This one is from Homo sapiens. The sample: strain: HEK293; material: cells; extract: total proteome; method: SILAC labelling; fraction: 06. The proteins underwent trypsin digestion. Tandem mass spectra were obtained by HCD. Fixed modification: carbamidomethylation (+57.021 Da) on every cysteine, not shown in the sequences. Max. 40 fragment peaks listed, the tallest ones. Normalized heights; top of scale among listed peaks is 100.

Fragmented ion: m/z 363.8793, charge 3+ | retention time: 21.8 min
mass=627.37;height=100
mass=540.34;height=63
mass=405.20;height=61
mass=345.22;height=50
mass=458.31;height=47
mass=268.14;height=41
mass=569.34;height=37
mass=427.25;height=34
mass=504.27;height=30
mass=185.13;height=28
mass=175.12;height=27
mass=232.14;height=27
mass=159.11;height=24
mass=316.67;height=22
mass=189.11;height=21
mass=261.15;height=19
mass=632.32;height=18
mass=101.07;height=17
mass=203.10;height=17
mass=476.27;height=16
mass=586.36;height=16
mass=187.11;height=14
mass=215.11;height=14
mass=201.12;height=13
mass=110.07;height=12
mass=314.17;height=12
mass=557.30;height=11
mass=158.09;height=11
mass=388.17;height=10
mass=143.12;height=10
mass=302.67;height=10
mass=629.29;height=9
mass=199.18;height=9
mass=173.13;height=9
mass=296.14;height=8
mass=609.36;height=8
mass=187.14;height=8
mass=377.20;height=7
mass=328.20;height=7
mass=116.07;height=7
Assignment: [Gln->pyro-Glu]-QRHVQLLGR - high, 99%
Chemical formula: C47H80N18O12 | Calculated mass: 1088.6203 Da | Mass error: -3.9 ppm | Order not shown by the fragments: Q1-R2
Annotated peaks: 175.12 y1 | 232.14 y2 | 345.22 y3 | 458.31 y4 | 586.36 y5 | 268.14 b2 | 405.20 b3 | 203.10 b3^2 | 504.27 b4 | 632.32 b5 | 316.67 b5^2 | 158.09 y1-NH3 | 215.11 y2-NH3 | 328.20 y3-NH3 | 569.34 y5-NH3 | 388.17 b3-NH3 | 377.20 a3 | 476.27 a4 | 101.07 Q immonium | 110.07 H immonium